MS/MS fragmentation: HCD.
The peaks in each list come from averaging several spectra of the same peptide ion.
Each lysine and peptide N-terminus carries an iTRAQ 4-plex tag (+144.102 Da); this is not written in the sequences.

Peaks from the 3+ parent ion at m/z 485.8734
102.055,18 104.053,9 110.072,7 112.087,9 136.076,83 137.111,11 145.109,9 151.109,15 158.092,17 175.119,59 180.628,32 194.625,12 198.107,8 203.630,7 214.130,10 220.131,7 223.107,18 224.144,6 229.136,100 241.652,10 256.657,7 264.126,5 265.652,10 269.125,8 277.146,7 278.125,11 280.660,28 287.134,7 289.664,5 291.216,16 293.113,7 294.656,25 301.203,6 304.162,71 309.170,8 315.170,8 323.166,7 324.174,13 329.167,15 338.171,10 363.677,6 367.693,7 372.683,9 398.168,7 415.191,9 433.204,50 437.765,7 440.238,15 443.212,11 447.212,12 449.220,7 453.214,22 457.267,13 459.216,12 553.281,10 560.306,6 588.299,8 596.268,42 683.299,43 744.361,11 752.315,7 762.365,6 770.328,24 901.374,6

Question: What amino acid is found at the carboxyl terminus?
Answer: Arginine (R)

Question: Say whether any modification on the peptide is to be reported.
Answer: Yes, it bears phosphorylation on S3.

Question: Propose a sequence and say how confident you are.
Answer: RSS[Phospho]MSSYEER
Confidence: 85%
Other possibilities: RS[Phospho]SMSSYEER [10%]

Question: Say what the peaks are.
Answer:
b3-98^2 229.14
imm(Y) 136.08
y2 304.16
y1 175.12
y3 433.20
y5 683.30
y4 596.27
b4-98^2 294.66
y6 770.33
precursor-98^3 453.21
imm(E) 102.06
y1-17 158.09
b1^2 151.11
b3-98 457.27
b2^2 194.63
b3^2 278.13
b5-98^2 338.17
imm(M) 104.05
y3-18 415.19
imm(R-17) 112.09
tag ion 145.11
b4-98 588.30
y2-17 287.13
int(YE) 293.11
y6-18 752.32
y7 901.37
b6-98 762.37

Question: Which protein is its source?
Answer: Fasciculation and elongation protein zeta-2 (Fez2, Q6TYB5), residues 198 to 207.

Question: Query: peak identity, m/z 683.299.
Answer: The peak at m/z 683.299 is assigned to y5, which represents the last 5 residues (SYEER), charge 1+.